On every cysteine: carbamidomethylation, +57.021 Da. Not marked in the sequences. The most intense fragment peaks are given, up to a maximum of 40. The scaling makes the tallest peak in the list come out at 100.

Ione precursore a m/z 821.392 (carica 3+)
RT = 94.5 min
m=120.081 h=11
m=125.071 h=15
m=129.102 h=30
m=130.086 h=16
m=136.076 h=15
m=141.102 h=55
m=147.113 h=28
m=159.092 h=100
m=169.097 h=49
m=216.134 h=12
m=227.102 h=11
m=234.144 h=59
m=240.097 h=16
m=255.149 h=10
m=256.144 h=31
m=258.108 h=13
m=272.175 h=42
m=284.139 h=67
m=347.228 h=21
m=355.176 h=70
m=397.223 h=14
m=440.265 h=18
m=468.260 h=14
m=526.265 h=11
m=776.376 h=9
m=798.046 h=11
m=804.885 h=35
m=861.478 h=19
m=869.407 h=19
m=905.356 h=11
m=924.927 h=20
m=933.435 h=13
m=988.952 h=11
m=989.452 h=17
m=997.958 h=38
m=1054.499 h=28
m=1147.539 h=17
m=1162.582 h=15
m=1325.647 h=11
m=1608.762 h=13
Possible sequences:
#1 APWIEQEGPEYWDRETQISK (prob. 0.99)
Matched intensity: 90%; Backbone bonds with an ion: 13 of 19; Neutral mass: 2461.154 Da; Stretches of unproven order: A1-P2, P9-E10, W12-D13, R14-Q17
Explained peaks:
| m/z | ion |
|---|---|
| 147.113 | y1 +K |
| 234.144 | y2 +S |
| 347.228 | y3 +I |
| 861.478 | y7 |
| 1162.582 | y9 +WD |
| 1325.647 | y10 +Y |
| 776.376 | y12++ +PE |
| 1608.762 | y13 +G |
| 804.885 | y13++ |
| 869.407 | y14++ +E |
| 933.435 | y15++ +Q |
| 997.958 | y16++ +E |
| 1054.499 | y17++ +I |
| 1147.539 | y18++ +W |
| 169.097 | b2 +AP |
| 355.176 | b3 +W |
| 468.260 | b4 +I |
| 129.102 | y1-H2O |
| 130.086 | y1-NH3 |
| 216.134 | y2-H2O |
| 924.927 | y15-NH3++ |
| 988.952 | y16-H2O++ |
| 989.452 | y16-NH3++ |
| 141.102 | a2 |
| 440.265 | a4 |
| 227.102 | PE internal |
| 240.097 | EQ-H2O internal |
| 256.144 | PW-CO internal |
| 258.108 | EQ internal |
| 284.139 | PW internal |
| 397.223 | PWI internal |
| 526.265 | PWIE internal |
| 136.076 | Imm-Y |
| 159.092 | Imm-W |

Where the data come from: The sample derives from Homo sapiens. The sample: material: T lymphocyte nuclei; silac mix: resting vs IL-2 stimulated 5 min. Fragmentation was done with HCD.